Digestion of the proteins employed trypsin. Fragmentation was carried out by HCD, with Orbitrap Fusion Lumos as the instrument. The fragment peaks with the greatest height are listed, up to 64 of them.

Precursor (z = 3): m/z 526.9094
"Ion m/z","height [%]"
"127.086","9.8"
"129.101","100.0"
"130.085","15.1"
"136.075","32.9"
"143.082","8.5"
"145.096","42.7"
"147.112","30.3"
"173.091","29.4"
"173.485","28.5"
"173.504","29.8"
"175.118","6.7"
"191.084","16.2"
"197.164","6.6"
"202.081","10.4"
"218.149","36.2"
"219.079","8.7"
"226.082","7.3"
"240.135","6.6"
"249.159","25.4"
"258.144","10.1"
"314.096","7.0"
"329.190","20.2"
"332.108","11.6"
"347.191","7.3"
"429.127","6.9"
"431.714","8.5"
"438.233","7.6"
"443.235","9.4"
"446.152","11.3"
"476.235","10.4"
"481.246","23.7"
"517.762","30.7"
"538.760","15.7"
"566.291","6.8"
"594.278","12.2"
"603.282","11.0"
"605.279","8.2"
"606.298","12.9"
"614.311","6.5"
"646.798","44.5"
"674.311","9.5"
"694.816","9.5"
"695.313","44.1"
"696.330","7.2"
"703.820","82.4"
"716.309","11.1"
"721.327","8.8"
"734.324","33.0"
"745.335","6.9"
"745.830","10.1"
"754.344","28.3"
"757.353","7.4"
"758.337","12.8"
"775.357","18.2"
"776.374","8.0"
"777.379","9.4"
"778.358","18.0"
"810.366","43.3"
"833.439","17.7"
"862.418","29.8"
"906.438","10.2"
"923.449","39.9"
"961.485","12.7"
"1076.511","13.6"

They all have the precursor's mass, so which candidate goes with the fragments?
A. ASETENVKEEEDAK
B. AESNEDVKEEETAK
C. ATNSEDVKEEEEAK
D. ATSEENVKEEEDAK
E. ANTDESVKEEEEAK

Candidate C, ATNSEDVKEEEEAK.

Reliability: very high
Explained peaks: y1 at 147.112; y2 at 218.149; y3 at 347.191; y4 at 476.235; y5 at 605.279; y6 at 734.324; y7 at 862.418; y7^2 at 431.714; y8 at 961.485; y8^2 at 481.246; y9 at 1076.511; y9^2 at 538.760; y10^2 at 603.282; y11^2 at 646.798; y12^2 at 703.820; y13^2 at 754.344; b2 at 173.091; y1-18 at 129.101; y1-17 at 130.085; y6-18 at 716.309; y10-18^2 at 594.278; y12-18^2 at 694.816; y13-18^2 at 745.335; y13-17^2 at 745.830; a2 at 145.096; internal-NS at 202.081; internal-KE-18 at 240.135; internal-KE at 258.144; internal-SED-18 at 314.096; internal-SED at 332.108; internal-NSED at 446.152